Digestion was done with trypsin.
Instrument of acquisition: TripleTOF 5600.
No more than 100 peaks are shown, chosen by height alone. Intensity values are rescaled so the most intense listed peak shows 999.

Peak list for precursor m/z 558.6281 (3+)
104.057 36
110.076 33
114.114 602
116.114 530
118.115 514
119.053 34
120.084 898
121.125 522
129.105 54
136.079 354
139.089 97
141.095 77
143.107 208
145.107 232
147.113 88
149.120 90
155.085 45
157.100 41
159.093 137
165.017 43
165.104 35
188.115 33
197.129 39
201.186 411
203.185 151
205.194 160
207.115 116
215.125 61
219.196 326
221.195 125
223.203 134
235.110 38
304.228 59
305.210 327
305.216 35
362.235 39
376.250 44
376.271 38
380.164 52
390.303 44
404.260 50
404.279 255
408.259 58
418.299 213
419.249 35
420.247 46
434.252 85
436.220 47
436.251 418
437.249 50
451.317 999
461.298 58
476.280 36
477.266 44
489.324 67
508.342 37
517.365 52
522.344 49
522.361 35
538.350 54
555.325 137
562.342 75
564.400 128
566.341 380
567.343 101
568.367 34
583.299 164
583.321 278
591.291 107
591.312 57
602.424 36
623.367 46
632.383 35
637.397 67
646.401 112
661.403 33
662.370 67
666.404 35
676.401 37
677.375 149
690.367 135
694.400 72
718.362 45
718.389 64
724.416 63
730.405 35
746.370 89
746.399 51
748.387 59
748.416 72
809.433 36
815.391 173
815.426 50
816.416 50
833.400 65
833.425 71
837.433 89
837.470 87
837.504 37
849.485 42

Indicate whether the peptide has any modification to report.
Yep: an iTRAQ 8-plex tag on the N-terminus and an iTRAQ 8-plex tag on K8.

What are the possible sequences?
(+304.21)-MFYSFQDK(+304.21) (0.99)

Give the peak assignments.
451.317 y1; 114.114 reporter; 116.114 reporter; 118.115 reporter; 436.251 b1; 566.341 y2; 305.210 tag ion; 583.321 b2; 677.375 y3-NH3; 555.325 a2; 567.343 y2+i; 694.400 y3; 833.425 b4; 718.389 a3; 408.259 a1; 676.401 y3-H2O